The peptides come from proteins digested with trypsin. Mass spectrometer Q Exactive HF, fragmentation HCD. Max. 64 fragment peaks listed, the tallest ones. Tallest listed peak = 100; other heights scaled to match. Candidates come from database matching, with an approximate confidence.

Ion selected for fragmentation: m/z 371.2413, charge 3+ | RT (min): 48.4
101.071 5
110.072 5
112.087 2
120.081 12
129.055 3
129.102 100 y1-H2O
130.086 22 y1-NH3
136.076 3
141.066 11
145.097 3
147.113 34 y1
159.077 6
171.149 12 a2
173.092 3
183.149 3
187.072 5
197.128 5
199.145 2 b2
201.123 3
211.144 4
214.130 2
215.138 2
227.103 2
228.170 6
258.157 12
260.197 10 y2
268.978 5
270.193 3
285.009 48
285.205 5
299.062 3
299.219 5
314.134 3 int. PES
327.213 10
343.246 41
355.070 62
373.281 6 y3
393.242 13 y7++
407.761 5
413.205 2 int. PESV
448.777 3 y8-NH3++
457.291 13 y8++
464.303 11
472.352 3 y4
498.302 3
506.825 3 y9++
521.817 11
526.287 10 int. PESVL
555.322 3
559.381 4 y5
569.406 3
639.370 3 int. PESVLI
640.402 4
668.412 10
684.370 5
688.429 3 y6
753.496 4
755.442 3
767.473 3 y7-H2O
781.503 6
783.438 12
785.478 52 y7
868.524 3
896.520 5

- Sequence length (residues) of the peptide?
  Residue count: 10.

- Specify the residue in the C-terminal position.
  K, lysine.

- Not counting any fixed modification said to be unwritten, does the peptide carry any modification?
  None.

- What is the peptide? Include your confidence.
  VVKPESVLIK
How sure: 0.99

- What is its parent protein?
  Symplekin (Sympk, Q80X82), residues 481 to 490.

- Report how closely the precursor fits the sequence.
  A theoretical m/z of 371.2410 puts the error at +0.7 ppm.

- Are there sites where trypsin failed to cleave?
  It has none.